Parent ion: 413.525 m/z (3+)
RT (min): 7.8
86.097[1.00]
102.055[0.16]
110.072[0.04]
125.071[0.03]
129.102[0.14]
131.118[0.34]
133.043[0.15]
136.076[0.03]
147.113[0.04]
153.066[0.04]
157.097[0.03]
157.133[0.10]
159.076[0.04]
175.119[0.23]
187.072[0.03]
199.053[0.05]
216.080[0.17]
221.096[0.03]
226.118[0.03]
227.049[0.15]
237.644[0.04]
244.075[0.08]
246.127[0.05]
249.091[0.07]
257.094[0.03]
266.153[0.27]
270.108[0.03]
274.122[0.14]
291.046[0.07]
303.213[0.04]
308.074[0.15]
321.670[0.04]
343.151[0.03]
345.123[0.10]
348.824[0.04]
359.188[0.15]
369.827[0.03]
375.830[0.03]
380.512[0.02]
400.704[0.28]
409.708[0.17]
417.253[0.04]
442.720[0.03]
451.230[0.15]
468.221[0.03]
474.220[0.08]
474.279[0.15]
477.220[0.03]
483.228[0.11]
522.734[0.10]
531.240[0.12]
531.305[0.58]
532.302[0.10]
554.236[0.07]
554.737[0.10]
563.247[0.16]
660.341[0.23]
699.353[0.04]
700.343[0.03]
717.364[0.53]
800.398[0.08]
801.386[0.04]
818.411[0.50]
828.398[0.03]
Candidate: LC[+57.0215]M[+15.9949]TGEGGNKR
Probability correct: 99%
Mods: carbamidomethylation on C2 and oxidation on M3
Theoretical neutral mass: 1237.5543 Da
Cleavages seen: 10 of 10
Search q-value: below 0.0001
Protein: alanine transaminase (MEDL_40792, A0A8S3T1M6)
Position in protein: 95-105
Order not fixed by the main ion series: none
Fragment ions:
imm(L/I): 86.097
y5: 531.305
y7: 717.364
y8: 818.411
y8-H2O²⁺: 400.704
y5²⁺: 266.153
y1: 175.119
y6: 660.341
y8²⁺: 409.708
y10²⁺: 563.247
imm(E): 102.055
internal-C[+57.0215]M[+15.9949]: 308.074
imm(C(cam)): 133.043
y7²⁺: 359.188
y4: 474.279
y9-CH4SO²⁺: 451.230
b2: 274.122
y10-CH4SO²⁺: 531.240
y9²⁺: 483.228
y10-NH3²⁺: 554.737
y9-H2O²⁺: 474.220
y8-H2O: 800.398
y10-H2O²⁺: 554.236
internal-M[+15.9949]T: 249.091
a2: 246.127
y6-H2O²⁺: 321.670
y7-H2O: 699.353
internal-TG: 159.076
y2: 303.213
y3: 417.253
y4²⁺: 237.644
y8-NH3: 801.386
internal-GE: 187.072
y10³⁺: 375.830
y7-NH3: 700.343
internal-M[+15.9949]T-CO: 221.096

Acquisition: The biological source of the sample is Mytilus edulis. Conditions of this sample: material: digestive gland mitochondria; extract: phosphoprotein enrichment; treatment: normoxic control. Digestion of the proteins employed trypsin. Spectra were acquired on Q Exactive.